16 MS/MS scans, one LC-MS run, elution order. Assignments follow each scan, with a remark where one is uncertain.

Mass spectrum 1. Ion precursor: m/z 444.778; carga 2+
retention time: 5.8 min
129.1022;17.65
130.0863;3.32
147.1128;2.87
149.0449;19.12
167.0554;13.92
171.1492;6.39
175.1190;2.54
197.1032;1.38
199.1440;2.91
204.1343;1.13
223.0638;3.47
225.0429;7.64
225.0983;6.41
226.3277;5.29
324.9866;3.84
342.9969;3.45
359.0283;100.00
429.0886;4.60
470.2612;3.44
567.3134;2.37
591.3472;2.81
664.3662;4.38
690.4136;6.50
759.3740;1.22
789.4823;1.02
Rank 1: VVVSQTKK
ID confidence: good
Labelled peaks:
129.1022 → y1-H2O
690.4136 → y6
171.1492 → a2
130.0863 → y1-NH3
199.1440 → b2
147.1128 → y1
591.3472 → y5
789.4823 → y7

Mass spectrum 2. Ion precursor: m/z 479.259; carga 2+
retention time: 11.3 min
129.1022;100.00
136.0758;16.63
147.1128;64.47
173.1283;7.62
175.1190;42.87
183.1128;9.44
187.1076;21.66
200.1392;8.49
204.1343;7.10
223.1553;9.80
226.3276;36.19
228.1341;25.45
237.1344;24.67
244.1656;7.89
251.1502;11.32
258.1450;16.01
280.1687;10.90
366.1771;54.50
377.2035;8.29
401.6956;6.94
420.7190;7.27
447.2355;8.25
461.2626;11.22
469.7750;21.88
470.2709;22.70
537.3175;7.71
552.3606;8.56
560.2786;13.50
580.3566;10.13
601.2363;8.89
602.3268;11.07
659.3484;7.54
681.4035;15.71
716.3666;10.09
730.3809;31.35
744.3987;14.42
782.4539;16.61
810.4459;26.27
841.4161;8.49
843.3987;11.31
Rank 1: VQAVNNQGK
ID confidence: firm
Labelled peaks:
129.1022 → y1-H2O
147.1128 → y1
730.3809 → y7
228.1341 → b2
187.1076 → y2-NH3
560.2786 → y5
200.1392 → a2
841.4161 → y8-NH3
659.3484 → y6
204.1343 → y2

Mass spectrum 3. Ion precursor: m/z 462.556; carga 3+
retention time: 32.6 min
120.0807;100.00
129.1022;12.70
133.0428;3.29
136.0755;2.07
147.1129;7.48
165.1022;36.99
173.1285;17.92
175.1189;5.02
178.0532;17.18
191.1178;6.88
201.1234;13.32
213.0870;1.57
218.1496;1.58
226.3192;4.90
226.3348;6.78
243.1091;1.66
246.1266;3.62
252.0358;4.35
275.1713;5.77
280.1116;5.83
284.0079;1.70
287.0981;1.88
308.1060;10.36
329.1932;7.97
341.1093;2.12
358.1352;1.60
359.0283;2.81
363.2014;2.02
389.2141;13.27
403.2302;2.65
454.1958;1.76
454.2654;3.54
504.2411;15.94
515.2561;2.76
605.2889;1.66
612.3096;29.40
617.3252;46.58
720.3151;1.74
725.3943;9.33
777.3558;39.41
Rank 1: KEPVPDDSDLDR
ID confidence: good
Labelled peaks:
175.1189 → y1
454.2654 → b4
403.2302 → y3
720.3151 → y6
605.2889 → y5
Apparently also in the isolation window: FC(cam)LDNGAK, charge 2, m/z 462.72; its peaks: y1 147.1129, y2 218.1496, y3 275.1713, b2 308.1060, y4 389.2141, y5 504.2411, y6 617.3252, y7 777.3558

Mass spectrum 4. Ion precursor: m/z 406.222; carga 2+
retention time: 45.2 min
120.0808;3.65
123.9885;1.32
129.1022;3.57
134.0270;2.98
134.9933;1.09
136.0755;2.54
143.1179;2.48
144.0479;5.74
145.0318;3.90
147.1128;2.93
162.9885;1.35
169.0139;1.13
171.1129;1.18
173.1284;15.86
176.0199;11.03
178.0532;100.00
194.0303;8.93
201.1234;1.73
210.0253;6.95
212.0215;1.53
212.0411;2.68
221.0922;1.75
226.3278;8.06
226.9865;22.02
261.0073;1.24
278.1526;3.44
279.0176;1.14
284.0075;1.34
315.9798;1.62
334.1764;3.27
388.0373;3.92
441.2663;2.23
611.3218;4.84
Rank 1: SLGYLMK
ID confidence: good
Protein's organism: Rattus norvegicus
Labelled peaks:
173.1284 → a2
611.3218 → y5
129.1022 → y1-H2O
278.1526 → y2
147.1128 → y1
136.0755 → imm. Y
201.1234 → b2

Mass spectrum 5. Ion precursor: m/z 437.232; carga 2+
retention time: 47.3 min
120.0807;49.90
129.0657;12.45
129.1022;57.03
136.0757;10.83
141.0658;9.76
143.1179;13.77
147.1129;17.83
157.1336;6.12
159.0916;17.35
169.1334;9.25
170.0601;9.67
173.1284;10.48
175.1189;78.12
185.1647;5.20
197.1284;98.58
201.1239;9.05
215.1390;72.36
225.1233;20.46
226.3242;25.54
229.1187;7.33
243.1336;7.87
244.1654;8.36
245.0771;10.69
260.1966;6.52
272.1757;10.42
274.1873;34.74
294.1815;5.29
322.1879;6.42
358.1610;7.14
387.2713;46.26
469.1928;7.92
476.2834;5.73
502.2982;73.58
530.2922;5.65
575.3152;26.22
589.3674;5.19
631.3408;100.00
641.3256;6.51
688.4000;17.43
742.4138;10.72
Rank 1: ELAHTFR
ID confidence: fair
Labelled peaks:
631.3408 → y5
175.1189 → y1
215.1390 → a2
120.0807 → imm. F
225.1233 → b2-H2O
243.1336 → b2
322.1879 → y2

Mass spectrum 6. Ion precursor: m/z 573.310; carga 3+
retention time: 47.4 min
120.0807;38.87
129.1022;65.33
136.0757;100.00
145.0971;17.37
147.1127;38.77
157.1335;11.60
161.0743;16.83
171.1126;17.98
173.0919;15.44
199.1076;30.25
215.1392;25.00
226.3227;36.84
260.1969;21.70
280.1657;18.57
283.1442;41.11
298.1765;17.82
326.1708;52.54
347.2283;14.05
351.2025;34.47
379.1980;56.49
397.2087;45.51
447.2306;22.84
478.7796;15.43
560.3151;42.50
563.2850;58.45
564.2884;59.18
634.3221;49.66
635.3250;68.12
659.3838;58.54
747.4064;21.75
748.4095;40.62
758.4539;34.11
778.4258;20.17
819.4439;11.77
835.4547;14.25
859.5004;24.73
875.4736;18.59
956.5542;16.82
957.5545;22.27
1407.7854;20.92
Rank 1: YFTTNKKGEIFELK
ID confidence: good
Protein's organism: Rattus norvegicus
Labelled peaks:
136.0757 → imm. Y
129.1022 → y1-H2O
283.1442 → a2
120.0807 → imm. F
147.1127 → y1
260.1969 → y2
1407.7854 → y12
835.4547 → y7

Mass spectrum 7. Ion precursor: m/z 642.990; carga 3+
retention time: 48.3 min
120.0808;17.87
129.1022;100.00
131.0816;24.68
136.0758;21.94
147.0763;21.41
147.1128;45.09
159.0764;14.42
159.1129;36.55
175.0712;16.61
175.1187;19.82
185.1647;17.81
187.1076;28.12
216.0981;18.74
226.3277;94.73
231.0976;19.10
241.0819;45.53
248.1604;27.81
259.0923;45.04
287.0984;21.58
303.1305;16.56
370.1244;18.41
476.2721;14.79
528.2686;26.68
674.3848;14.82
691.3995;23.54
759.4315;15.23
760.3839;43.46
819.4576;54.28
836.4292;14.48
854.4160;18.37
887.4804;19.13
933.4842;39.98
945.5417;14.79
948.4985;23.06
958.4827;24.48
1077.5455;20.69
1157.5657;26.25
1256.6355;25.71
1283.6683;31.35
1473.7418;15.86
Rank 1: IPNQFQGSPPTPSDQSVK
ID confidence: tentative
Labelled peaks:
129.1022 → y1-H2O
147.1128 → y1
760.3839 → y7
528.2686 → y10++
958.4827 → y9
854.4160 → b8-H2O
120.0808 → imm. F

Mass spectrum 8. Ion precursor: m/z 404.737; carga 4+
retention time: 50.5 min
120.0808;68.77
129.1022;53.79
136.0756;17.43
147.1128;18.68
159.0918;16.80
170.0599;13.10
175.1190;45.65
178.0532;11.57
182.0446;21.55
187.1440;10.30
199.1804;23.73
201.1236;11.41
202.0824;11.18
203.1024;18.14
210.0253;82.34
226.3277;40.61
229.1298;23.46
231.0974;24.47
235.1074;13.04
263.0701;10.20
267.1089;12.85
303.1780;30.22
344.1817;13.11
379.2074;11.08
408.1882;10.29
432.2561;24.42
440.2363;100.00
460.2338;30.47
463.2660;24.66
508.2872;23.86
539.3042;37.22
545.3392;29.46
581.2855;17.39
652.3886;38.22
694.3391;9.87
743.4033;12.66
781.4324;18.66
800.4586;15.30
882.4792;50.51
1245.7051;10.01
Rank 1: KLEHLITELVHQR
ID confidence: firm
Labelled peaks:
440.2363 → y3
882.4792 → y7
175.1190 → y1
652.3886 → y5
539.3042 → y4
303.1780 → y2
508.2872 → b4
781.4324 → y6
344.1817 → int ITE
1245.7051 → y10

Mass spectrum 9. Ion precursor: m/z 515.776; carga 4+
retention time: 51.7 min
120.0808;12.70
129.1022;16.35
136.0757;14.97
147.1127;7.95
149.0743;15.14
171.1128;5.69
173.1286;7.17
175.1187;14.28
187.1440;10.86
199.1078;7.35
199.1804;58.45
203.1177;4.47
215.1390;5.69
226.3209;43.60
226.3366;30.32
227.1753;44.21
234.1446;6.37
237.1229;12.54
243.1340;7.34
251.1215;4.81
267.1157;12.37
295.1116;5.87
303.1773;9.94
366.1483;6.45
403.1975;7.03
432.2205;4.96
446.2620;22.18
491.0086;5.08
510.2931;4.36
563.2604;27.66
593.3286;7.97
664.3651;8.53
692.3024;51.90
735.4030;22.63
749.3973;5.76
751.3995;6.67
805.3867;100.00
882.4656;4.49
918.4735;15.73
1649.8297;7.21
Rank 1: VPTISINKTEGC(cam)HLYLSK
ID confidence: good
Protein's organism: Rattus norvegicus
Labelled peaks:
129.1022 → y1-H2O
136.0757 → imm. Y
147.1127 → y1
1649.8297 → y14
403.1975 → y10+++
234.1446 → y2
491.0086 → y17++++
510.2931 → y4
Apparently also in the isolation window: M(ox)FAAFPTTK, charge 2, m/z 515.26; its peaks: b2 295.1116, b3 366.1483, y4 446.2620, y5 593.3286, y6 664.3651, y7 735.4030, y8 882.4656

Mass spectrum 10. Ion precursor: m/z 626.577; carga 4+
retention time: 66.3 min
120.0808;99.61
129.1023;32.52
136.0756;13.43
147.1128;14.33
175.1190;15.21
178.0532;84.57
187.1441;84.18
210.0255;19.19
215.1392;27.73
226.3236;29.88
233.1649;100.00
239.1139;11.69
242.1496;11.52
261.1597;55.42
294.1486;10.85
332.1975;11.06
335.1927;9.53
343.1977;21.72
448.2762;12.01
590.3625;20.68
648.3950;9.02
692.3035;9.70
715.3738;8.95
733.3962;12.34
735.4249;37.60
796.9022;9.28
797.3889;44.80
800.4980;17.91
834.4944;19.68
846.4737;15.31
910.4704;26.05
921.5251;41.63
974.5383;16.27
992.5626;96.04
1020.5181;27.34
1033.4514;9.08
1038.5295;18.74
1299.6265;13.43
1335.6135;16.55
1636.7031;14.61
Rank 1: THTMLGTEEEKLFDAPLSISKR
ID confidence: tentative
Labelled peaks:
120.0808 → imm. F
590.3625 → y5
800.4980 → y7
175.1190 → y1
239.1139 → b2
Apparently also in the isolation window: FLASVSTVLTSK, charge 2, m/z 626.86; its peaks: y1 147.1128, b2 261.1597, b3 332.1975, y3 335.1927, y4 448.2762, y6 648.3950, y7 735.4249, y8 834.4944, y9 921.5251, y10 992.5626

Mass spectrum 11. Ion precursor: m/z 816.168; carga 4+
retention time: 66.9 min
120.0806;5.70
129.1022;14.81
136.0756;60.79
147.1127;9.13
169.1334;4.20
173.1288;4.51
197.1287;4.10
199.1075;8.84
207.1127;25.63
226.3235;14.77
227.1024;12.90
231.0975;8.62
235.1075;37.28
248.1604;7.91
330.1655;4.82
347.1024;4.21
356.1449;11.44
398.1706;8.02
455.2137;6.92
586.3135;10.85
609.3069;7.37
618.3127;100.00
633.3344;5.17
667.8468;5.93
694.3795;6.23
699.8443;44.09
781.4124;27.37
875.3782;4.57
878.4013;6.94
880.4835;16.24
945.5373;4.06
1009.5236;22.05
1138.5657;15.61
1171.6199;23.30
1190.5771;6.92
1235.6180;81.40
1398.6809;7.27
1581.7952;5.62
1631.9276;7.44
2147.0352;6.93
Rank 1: VPTISINKTEGC(cam)HLYLSKDALDC(cam)EIVSAK
ID confidence: tentative
Labelled peaks:
136.0756 → imm. Y
129.1022 → y1-H2O
147.1127 → y1
1581.7952 → y28++
169.1334 → a2
197.1287 → b2
Apparently also in the isolation window: SFYPEEVSSM(ox)VLTK, charge 2, m/z 816.89; its peaks: b2 235.1075, y2 248.1604, b3 398.1706, y6 694.3795, y7 781.4124, y8 880.4835, y9 1009.5236, y10 1138.5657, y11 1235.6180, y12 1398.6809

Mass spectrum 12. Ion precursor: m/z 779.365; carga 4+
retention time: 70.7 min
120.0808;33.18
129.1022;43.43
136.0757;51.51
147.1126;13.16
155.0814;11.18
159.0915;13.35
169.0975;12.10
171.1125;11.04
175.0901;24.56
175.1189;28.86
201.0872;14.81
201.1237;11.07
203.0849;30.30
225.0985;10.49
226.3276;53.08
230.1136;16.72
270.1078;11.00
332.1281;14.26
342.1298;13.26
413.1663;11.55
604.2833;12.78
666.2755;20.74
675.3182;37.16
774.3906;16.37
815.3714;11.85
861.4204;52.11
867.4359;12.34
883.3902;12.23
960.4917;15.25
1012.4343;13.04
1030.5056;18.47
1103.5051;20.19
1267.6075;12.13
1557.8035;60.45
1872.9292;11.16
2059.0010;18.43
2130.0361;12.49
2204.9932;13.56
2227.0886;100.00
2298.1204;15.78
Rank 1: MAESGPDEAPAGEAAAREWEVVSVAEYHR
ID confidence: good
Protein's organism: Rattus norvegicus
Labelled peaks:
2227.0886 → y20
861.4204 → y7
136.0757 → imm. Y
675.3182 → y5
203.0849 → b2
175.1189 → y1
175.0901 → a2
2059.0010 → y18
774.3906 → y6
2298.1204 → y21
960.4917 → y8
201.0872 → int AE
332.1281 → b3
159.0915 → imm. W
342.1298 → int PDE
604.2833 → y4
2130.0361 → y19
169.0975 → int AP
413.1663 → int PDEA
155.0814 → int GP
1872.9292 → y16
171.1125 → int VA
270.1078 → int GPD

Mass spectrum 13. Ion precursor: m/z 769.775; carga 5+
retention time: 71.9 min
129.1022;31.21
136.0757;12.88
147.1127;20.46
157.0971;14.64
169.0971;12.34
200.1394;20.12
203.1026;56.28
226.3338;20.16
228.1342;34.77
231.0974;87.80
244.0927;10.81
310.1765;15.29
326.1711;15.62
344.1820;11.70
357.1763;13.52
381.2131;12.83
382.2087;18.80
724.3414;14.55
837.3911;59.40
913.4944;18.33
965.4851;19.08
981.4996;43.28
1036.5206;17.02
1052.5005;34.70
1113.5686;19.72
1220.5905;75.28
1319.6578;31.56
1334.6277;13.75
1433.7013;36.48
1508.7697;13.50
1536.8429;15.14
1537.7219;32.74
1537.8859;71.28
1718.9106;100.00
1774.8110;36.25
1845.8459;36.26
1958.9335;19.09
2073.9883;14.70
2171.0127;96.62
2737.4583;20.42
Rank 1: SPSPTVHASSTPAVNIQPDIAGGWDWHAKPGGFGMGSK
ID confidence: good
Protein's organism: Rattus norvegicus
Labelled peaks:
2171.0127 → y21
1220.5905 → b13
837.3911 → y9
1433.7013 → b15
1845.8459 → y18
1774.8110 → y17
228.1342 → int NI
1052.5005 → b11
1319.6578 → b14
129.1022 → y1-H2O
147.1127 → y1
200.1394 → int AK
1958.9335 → y19
965.4851 → y10
382.2087 → int PAVN
1036.5206 → y11
326.1711 → int PDI
157.0971 → a2
724.3414 → y21+++
357.1763 → int STPA
169.0971 → int PA

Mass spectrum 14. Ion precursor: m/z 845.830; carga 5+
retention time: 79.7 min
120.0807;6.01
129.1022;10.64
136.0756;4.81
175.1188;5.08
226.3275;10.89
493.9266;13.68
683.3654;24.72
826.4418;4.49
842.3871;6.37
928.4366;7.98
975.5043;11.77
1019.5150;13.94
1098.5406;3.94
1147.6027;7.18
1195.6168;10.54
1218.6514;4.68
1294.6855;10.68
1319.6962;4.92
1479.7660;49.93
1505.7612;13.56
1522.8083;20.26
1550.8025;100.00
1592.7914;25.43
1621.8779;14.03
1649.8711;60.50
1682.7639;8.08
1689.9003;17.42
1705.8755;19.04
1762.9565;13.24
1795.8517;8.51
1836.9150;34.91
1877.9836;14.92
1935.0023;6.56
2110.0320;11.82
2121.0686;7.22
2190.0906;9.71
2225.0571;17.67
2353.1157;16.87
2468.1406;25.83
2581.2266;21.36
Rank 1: LFEGKEDSRLDYDNIPTVVFSHPPIGTVGLTEDEAVHK
ID confidence: tentative
Labelled peaks:
1592.7914 → b29++
1505.7612 → b27-H2O++
129.1022 → y1-H2O
1795.8517 → b15
1682.7639 → b14
928.4366 → y8
120.0807 → imm. F
136.0756 → imm. Y
1098.5406 → y10
Apparently also in the isolation window: KPRPTRAEGSDVANAVLDGADC(cam)IMLSGETAKGDYPLEAVR, charge 5, m/z 846.82; its peaks: y1 175.1188, y9 1019.5150, y10 1147.6027, b11 1195.6168, y11 1218.6514, b12 1294.6855, y12 1319.6962, b14 1479.7660, b15 1550.8025, b16 1649.8711, y16 1705.8755, b17 1762.9565, y17 1836.9150, b18 1877.9836, b19 1935.0023, y19 2110.0320, b21 2121.0686, y20 2225.0571, y22 2353.1157, y23 2468.1406, y24 2581.2266

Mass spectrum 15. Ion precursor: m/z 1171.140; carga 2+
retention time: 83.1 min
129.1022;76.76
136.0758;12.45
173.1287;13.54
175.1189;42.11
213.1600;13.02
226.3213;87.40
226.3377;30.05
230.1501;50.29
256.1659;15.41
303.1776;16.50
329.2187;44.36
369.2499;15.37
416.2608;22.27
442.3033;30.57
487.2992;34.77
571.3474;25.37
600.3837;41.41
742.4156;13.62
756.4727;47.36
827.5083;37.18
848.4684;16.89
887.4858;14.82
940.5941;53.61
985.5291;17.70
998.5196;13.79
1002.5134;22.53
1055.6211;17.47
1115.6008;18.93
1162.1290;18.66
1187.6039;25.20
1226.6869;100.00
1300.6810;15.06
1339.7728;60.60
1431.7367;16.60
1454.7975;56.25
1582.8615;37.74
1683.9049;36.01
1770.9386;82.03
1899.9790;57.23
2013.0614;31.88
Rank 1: TKVIESTQDLGNDLAGVLALQR
ID confidence: firm
Protein's organism: Rattus norvegicus
Labelled peaks:
1226.6869 → y12
1770.9386 → y17
1339.7728 → y13
1899.9790 → y18
1454.7975 → y14
940.5941 → y9
230.1501 → b2
756.4727 → y7
329.2187 → b3
175.1189 → y1
600.3837 → y5
1582.8615 → y15
827.5083 → y8
1683.9049 → y16
487.2992 → y4
2013.0614 → y19
442.3033 → b4
571.3474 → b5
1002.5134 → b9
416.2608 → y3
1115.6008 → b10
1162.1290 → prec-H2O++
1055.6211 → y10
303.1776 → y2
887.4858 → b8
998.5196 → y19-NH3++
213.1600 → int VI
Apparently also in the isolation window: TVYGGGC(cam)SEMLMAHAVTMLASR, charge 2, m/z 1171.54; its peaks: y8 848.4684, y9 985.5291, y11 1187.6039, y12 1300.6810, y13 1431.7367

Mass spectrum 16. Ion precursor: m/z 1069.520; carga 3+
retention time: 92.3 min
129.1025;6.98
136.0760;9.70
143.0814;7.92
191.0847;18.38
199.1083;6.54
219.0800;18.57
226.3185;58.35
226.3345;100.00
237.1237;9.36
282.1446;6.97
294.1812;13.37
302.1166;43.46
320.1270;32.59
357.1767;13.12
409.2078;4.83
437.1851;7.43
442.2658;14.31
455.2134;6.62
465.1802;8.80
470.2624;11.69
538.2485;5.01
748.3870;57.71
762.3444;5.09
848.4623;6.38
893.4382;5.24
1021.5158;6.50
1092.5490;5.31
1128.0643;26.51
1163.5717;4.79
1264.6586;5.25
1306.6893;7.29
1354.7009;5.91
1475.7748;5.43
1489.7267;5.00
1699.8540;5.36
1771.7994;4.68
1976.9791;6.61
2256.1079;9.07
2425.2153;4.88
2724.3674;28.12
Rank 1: SMTYPTTGIPEDTLSHIGNVASSVPLEDFK
ID confidence: good
Protein's organism: Rattus norvegicus
Labelled peaks:
748.3870 → y6
302.1166 → b3-H2O
320.1270 → b3
2724.3674 → y26
1128.0643 → y21++
219.0800 → b2
191.0847 → a2
294.1812 → y2
357.1767 → int PTTG
470.2624 → int PTTGI
136.0760 → imm. Y
465.1802 → b4-H2O
129.1025 → y1-H2O
455.2134 → int IPED
199.1083 → int PT
1021.5158 → y9
1475.7748 → y14
1699.8540 → y16
1092.5490 → y10
538.2485 → y4
2425.2153 → y23
409.2078 → y3

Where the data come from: Sampled organism(s): Rattus norvegicus. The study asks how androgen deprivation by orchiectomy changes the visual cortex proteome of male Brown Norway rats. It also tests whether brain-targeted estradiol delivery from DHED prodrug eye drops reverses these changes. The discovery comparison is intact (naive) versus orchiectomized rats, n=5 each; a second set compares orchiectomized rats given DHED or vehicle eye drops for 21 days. Recorded for this sample: strain: Brown Norway; material: visual cortex; treatment: orchiectomy. Cleaved with trypsin. Instrument of acquisition: Orbitrap Exploris 480.